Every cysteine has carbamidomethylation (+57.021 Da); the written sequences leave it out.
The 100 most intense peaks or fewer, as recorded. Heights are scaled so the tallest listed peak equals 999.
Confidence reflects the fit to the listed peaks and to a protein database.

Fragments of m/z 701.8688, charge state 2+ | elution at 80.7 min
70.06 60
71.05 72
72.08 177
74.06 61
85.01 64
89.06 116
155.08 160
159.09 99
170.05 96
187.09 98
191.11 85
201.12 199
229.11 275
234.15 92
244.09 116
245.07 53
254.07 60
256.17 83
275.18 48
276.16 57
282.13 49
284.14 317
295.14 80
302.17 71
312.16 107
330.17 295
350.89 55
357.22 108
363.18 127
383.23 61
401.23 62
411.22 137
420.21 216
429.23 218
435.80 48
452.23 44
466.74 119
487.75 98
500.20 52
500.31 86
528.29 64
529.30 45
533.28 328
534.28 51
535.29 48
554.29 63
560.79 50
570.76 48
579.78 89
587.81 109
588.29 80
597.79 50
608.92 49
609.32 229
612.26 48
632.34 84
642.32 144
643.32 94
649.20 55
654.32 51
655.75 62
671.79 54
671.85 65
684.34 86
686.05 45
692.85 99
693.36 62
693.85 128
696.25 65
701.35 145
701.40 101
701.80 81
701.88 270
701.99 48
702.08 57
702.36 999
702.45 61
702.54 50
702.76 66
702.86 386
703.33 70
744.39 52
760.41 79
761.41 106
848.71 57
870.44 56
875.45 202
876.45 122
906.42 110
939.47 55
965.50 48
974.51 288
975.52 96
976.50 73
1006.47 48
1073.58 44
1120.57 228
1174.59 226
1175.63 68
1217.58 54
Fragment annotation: 363.18 y3 +GMR, 420.21 y4 +G, 533.28 y5 +L, 632.34 y6 +V, 760.41 y7 +Q, 875.45 y8 +D, 974.51 y9 +V, 487.75 y9^2+, 1073.58 y10 +V, 587.81 y11^2+ +T, 229.11 b2 +VE, 330.17 b3 +T, 429.23 b4 +V, 870.44 b8, 528.29 y10-H2O^2+, 312.16 b3-H2O, 411.22 b4-H2O, 201.12 a2, 302.17 a3, 692.85 prec-H2O^2+, 72.08 imm V, 74.06 imm T, 534.28 y5 13C, 693.36 prec-H2O^2+ 13C, 876.45 y8 13C, 975.52 y9 13C
Peptide call: VETVVDQVLGGMR
Reliability: 0.99
Modified residues: none | Molecular formula: C59H103N17O20S | Calculated mass: 1401.7286 Da | Matched intensity: 33% | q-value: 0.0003 | Protein match: Arginine--tRNA ligase (argS, I3R1D8) | Measured neutral mass: 1401.723 Da | Order taken from the database: V1-E2, G11-R13

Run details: The sample analysed here came from Haloferax mediterranei ATCC 33500. Digestion protease: trypsin. MS2 fragmentation method: CID.